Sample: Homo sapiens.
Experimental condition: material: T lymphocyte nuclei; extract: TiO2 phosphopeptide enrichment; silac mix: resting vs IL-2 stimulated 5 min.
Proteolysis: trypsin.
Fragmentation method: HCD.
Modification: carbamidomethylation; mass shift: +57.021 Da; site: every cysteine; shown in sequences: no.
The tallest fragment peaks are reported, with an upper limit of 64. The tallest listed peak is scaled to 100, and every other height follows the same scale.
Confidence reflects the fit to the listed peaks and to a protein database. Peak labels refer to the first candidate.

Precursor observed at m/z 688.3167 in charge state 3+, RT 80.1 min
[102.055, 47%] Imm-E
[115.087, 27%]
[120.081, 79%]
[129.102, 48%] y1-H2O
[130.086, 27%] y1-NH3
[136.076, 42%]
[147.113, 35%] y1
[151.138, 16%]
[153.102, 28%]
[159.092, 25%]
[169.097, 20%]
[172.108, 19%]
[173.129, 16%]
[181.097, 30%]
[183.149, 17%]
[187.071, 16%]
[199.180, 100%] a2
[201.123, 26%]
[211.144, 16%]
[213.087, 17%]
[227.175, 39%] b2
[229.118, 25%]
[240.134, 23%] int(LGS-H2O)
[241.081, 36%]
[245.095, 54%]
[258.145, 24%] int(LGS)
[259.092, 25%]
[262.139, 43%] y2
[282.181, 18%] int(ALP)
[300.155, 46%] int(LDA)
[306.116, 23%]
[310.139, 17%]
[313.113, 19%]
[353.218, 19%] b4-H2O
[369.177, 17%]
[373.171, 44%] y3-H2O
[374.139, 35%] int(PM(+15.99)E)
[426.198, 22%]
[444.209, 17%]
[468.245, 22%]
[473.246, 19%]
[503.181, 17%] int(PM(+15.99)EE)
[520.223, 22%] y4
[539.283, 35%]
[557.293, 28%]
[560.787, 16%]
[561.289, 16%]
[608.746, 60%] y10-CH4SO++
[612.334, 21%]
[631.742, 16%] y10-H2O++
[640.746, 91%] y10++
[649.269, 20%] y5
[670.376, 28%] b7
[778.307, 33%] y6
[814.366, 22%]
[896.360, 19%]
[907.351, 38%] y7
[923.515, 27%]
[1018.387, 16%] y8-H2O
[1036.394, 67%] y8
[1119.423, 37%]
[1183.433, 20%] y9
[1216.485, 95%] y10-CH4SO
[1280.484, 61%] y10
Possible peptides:
- ILGSLDALPM(+15.99)EEEEEEDK [0.99]
Mods: oxidation on M10 | Chemical formula: C86H139N19O37S | Theoretical neutral mass: 2061.9300 Da | Backbone bonds with an ion: 11 of 17 | Protein match: Cell division cycle-associated protein 7 (CDCA7, Q9BWT1) | Position in protein: 187-204 | Neutral mass: 2061.928 Da | Residues the ladder does not order: G3-A7